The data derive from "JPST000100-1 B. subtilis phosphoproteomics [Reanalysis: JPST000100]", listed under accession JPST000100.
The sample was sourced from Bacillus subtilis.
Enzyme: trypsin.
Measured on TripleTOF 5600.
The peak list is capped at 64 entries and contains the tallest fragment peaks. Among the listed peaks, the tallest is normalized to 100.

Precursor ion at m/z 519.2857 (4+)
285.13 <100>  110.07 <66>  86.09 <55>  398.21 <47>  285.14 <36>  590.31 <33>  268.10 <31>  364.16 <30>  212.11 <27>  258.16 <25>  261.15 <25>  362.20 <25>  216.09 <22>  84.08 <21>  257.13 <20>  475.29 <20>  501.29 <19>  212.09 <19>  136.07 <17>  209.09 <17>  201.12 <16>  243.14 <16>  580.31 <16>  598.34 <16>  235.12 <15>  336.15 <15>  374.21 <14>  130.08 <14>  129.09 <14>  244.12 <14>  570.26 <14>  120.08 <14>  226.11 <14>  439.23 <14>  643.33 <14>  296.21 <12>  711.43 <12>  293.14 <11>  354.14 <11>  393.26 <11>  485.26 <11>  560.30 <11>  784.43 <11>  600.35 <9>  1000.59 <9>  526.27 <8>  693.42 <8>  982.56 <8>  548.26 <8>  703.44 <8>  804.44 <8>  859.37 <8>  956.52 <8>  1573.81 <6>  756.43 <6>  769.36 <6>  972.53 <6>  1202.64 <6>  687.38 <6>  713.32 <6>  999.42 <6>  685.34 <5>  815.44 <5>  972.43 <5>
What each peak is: 86.09 (immonium L/I), 398.21 (b3), 590.31 (y5), 364.16 (internal PEH), 261.15 (y2), 362.20 (y3), 475.29 (y4), 243.14 (y2-H2O), 598.34 (b5), 130.08 (y1-NH3), 643.33 (b17³⁺), 711.43 (b6), 693.42 (b6-H2O), 982.56 (y9-H2O), 804.44 (y7)
Candidates, best first:
#1 FHILSLPEHPVTIDLTNK	0.90
Molecular formula: C96H152N24O27
Mass error: -5.9 ppm
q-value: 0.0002
From protein: L-threonine 3-dehydrogenase (tdh, O31776)
Position in protein: 264-281